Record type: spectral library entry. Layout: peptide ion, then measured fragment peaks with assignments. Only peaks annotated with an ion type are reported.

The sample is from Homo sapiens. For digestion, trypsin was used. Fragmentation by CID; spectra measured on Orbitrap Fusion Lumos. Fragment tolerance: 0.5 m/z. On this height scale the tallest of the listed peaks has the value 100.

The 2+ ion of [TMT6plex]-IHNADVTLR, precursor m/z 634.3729
315.27 9 a(1)
343.26 17 b(1)
390.71 9 b(5)^2+
440.25 3 b(6)^2+
452.40 3 a(2)
470.36 3 y(4)-18
480.33 8 b(2)
488.31 92 y(4)
489.31 5 y(4) iso1
490.83 3 b(7)^2+
594.41 6 b(3)
603.33 4 y(5)
625.66 17 prec-18^2+
665.39 4 b(4)
674.40 5 y(6)
780.43 100 b(5)
781.42 6 b(5) iso1
788.41 16 y(7)
879.47 11 b(6)
925.44 57 y(8)
926.44 4 y(8) iso1
962.57 5 b(7)-18
980.51 6 b(7)
1075.58 7 b(8)-18
1093.62 11 b(8)
Posterior probability: 99%

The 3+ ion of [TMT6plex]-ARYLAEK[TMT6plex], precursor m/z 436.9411
367.41 3 b(4)^2+
376.30 18 y(1)
402.89 7 b(5)^2+
431.31 32 prec-18^3+
467.43 10 b(6)^2+
487.31 3 y(2)-18
505.35 19 y(2)
506.31 3 y(2) iso1
576.54 100 y(3)
577.60 36 y(3) iso1
603.44 13 b(3)-17
Posterior probability: 95%

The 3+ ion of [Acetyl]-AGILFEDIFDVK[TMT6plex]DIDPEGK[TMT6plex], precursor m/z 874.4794
330.28 14 y(4)^2+
397.16 8 b(4)
433.29 6 y(2)
659.41 95 y(4)
660.42 22 y(4) iso1
680.60 19 y(8)^2+
774.41 91 y(5)
775.39 32 y(5) iso1
787.64 11 y(10)^2+
788.39 7 b(7)
810.66 92 b(12)^2+
861.06 7 y(11)^2+
901.44 24 b(8)
902.44 10 b(8) iso1
915.46 8 b(14)-18^2+
924.75 100 b(14)^2+
973.16 5 b(15)-18^2+
975.35 5 y(13)^2+
981.93 16 b(15)^2+
1002.51 13 y(7)
1003.53 6 y(7) iso1
1039.93 7 y(14)^2+
1048.50 23 b(9)
1049.46 12 b(9) iso1
1169.84 8 y(16)^2+
1262.59 37 b(11)
1263.59 28 b(11) iso1
Posterior probability: 99%